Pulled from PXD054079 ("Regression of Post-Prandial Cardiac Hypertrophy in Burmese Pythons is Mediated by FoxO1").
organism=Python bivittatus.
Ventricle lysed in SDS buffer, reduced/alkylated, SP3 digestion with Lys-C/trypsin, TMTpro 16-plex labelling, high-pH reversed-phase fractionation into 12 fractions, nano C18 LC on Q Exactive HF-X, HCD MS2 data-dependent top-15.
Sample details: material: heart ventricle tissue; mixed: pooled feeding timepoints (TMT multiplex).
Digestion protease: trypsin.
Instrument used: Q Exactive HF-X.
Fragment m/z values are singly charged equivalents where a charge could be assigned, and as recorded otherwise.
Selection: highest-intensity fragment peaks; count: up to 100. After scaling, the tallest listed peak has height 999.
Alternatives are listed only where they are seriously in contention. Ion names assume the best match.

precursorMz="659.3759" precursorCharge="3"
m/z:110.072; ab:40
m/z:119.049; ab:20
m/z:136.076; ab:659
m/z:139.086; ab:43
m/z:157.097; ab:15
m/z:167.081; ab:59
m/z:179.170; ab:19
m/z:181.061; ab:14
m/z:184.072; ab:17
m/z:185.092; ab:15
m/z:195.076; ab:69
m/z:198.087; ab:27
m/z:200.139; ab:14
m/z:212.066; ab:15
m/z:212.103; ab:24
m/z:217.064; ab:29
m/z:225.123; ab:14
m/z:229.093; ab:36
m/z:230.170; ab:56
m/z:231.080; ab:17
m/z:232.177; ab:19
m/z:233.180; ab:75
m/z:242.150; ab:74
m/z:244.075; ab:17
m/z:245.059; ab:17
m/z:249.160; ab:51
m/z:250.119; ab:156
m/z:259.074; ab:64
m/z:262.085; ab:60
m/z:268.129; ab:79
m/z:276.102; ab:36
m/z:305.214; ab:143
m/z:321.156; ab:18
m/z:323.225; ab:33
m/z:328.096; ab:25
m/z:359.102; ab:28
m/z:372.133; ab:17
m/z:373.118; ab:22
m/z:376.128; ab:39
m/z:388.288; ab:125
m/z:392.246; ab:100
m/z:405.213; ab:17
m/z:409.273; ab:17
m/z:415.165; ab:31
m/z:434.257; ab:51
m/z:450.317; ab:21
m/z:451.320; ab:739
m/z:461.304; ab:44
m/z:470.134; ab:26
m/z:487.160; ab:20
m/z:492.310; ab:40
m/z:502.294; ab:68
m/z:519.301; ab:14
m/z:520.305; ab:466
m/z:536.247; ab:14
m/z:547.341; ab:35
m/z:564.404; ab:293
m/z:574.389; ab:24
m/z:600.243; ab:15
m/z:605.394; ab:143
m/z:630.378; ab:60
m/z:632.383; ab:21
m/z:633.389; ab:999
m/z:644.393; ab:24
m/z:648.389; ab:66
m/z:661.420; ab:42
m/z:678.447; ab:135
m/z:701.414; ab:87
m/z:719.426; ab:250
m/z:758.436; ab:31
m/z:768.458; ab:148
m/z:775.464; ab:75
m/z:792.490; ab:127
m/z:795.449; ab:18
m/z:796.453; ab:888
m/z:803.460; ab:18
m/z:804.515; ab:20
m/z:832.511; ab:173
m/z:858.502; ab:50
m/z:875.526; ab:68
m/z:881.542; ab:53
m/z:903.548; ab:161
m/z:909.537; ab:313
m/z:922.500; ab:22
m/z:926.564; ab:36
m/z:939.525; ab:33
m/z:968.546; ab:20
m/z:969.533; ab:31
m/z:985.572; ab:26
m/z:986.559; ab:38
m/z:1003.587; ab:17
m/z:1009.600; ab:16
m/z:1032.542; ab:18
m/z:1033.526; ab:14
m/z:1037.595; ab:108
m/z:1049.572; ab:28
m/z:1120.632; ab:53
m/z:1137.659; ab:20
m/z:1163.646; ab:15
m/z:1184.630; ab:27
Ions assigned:
y1 +K[TMTpro]: 451.320
y2 +L: 564.404
y3 +N: 678.447
y4 +N: 792.490
y5 +M[Oxidation]: 939.525
b1 +[TMTpro]-S: 392.246
b2 +Q: 520.305
b3 +L: 633.389
b4 +Y: 796.453
b5 +L: 909.537
b6 +Q: 1037.595
b7 +M[Oxidation]: 1184.630
y3-NH3: 661.420
y4-NH3: 775.464
y5-CH4SO: 875.526
y5-NH3: 922.500
y6-CH4SO: 1003.587
y7-NH3: 1163.646
b2-H2O: 502.294
b7-CH4SO: 1120.632
a2: 492.310
a3: 605.394
a4: 768.458
a5: 881.542
a6: 1009.600
internal NN: 229.093
internal QL: 242.150
internal M[Oxidation]N: 262.085
internal QM[Oxidation]: 276.102
internal M[Oxidation]NN: 376.128
internal QLY: 405.213
imm. Y: 136.076
tag ion: 305.214
Ranked matches:
1. [TMTpro]-SQLYLQM[Oxidation]NNLK[TMTpro] | near certain
Molecular formula: C75[13C]14H148N18[15N]4O25S
Error: +0.0 ppm
Source protein: Uncharacterized protein LOC103051937 (LOC103051937, A0A9F5J8E0)
Taxon: Python bivittatus
Precursor neutral mass: 1975.106 Da